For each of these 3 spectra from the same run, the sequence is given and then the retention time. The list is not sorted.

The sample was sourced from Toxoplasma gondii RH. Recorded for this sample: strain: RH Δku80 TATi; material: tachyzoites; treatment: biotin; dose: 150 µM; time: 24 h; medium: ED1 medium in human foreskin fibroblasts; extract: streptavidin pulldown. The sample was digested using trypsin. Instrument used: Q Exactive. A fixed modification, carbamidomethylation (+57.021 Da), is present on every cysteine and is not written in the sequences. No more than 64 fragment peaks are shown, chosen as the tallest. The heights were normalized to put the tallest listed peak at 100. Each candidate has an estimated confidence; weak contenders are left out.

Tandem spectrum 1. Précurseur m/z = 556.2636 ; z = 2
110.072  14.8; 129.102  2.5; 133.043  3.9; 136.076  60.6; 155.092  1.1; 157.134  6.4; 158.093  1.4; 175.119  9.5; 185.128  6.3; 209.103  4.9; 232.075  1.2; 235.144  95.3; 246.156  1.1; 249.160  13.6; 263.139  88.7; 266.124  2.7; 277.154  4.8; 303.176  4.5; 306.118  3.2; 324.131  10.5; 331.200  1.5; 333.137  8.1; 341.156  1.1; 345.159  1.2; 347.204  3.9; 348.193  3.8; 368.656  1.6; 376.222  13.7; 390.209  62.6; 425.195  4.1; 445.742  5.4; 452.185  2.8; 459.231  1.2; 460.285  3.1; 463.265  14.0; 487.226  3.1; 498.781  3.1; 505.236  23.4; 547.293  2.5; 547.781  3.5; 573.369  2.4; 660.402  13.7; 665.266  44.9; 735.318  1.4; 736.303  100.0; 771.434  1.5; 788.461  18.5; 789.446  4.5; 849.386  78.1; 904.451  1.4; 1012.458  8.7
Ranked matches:
1) VYIACN(deam)SGAR (prob. 99%)
Fragment matches: 133.043 -> C(cam) immonium | 136.076 -> Y immonium | 157.134 -> int. IA-CO | 158.093 -> y1-NH3+ | 175.119 -> y1+ | 185.128 -> int. IA | 232.075 -> int. AC | 235.144 -> a2+ | 246.156 -> y2+ | 249.160 -> int. YI-CO | 263.139 -> b2+ | 277.154 -> int. YI | 303.176 -> y3+ | 324.131 -> y6-H2O++ | 333.137 -> y6++ | 345.159 -> int. IAC | 348.193 -> int. YIA | 368.656 -> y7++ | 376.222 -> b3+ | 390.209 -> y4+ | 425.195 -> y8++ | 487.226 -> y5-H2O+ | 505.236 -> y5+ | 665.266 -> y6+ | 736.303 -> y7+ | 849.386 -> y8+ | 1012.458 -> y9+
Retention time: 24.2 min

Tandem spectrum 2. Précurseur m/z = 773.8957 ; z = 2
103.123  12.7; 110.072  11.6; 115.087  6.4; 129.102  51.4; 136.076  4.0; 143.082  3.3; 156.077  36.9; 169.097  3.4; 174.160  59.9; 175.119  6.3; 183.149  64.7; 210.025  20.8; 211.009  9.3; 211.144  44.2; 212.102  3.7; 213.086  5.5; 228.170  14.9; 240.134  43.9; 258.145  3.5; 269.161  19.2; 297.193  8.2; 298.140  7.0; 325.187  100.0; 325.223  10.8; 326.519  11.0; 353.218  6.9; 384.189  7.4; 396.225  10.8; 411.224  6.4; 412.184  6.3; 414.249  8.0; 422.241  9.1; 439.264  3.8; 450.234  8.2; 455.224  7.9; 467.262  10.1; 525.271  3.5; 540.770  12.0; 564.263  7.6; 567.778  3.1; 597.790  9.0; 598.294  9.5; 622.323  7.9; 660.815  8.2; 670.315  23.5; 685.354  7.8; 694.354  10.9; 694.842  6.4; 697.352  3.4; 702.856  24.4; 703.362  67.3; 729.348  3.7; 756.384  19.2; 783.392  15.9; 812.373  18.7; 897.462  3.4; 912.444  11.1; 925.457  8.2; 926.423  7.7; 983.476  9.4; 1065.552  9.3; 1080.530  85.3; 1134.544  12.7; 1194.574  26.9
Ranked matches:
1) AAPINPAELSQADIH (prob. 99%)
Fragment matches: 110.072 -> H immonium | 115.087 -> a2+ | 143.082 -> b2+ | 156.077 -> y1+ | 240.134 -> b3+ | 269.161 -> y2+ | 298.140 -> int. PAE | 325.187 -> int. PIN | 325.223 -> a4+ | 353.218 -> b4+ | 384.189 -> y3+ | 396.225 -> int. APIN | 411.224 -> int. PAEL | 412.184 -> int. NPAE | 422.241 -> int. PINP | 439.264 -> a5+ | 450.234 -> b5-NH3+ | 455.224 -> y4+ | 467.262 -> b5+ | 540.770 -> y10++ | 597.790 -> y11++ | 598.294 -> y11++ isotope | 622.323 -> int. PINPAE | 670.315 -> y6+ | 702.856 -> y13++ | 783.392 -> y7+ | 912.444 -> y8+ | 983.476 -> y9+ | 1080.530 -> y10+ | 1194.574 -> y11+
Retention time: 32.8 min

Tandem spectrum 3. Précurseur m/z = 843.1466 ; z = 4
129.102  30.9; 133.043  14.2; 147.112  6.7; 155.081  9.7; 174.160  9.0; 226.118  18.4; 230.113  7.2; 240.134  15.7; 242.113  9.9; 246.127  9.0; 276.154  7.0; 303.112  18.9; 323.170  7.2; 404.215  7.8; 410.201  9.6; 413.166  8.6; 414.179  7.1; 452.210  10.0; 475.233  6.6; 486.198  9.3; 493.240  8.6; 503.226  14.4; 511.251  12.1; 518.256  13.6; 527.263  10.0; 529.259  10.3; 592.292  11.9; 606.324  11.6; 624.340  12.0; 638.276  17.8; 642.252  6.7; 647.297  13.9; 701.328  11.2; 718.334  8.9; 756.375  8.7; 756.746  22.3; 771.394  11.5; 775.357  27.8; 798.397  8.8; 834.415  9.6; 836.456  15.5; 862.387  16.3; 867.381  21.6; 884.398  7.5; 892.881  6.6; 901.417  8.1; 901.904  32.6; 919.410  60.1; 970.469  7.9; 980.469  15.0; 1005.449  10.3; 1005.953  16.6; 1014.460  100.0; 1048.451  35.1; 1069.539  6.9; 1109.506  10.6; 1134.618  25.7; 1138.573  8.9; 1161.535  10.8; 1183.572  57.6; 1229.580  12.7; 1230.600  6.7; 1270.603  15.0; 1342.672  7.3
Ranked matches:
1) ASTPTALSSPGVCIPGAPEGETQLEGSGAENGAEK (prob. 99%)
Fragment matches: 129.102 -> y1-H2O+ | 133.043 -> C(cam) immonium | 147.112 -> y1+ | 155.081 -> int. PG | 226.118 -> int. PGA | 230.113 -> int. TQ | 242.113 -> b3-H2O+ | 276.154 -> y2+ | 323.170 -> int. PGAP | 404.215 -> y4+ | 413.166 -> int. PEGE | 414.179 -> int. PGVC | 452.210 -> int. PGAPE | 511.251 -> b6-H2O+ | 518.256 -> y5+ | 527.263 -> int. PGVCI | 529.259 -> b6+ | 647.297 -> y6+ | 718.334 -> y7+ | 775.357 -> y8+ | 798.397 -> b9-H2O+ | 862.387 -> y9+ | 901.904 -> y18++ | 919.410 -> y10+ | 1005.449 -> y21-H2O++ | 1005.953 -> y21-NH3++ | 1014.460 -> y21++ | 1048.451 -> y11+ | 1161.535 -> y12+ | 1229.580 -> b13+ | 1342.672 -> b14+
Retention time: 34.3 min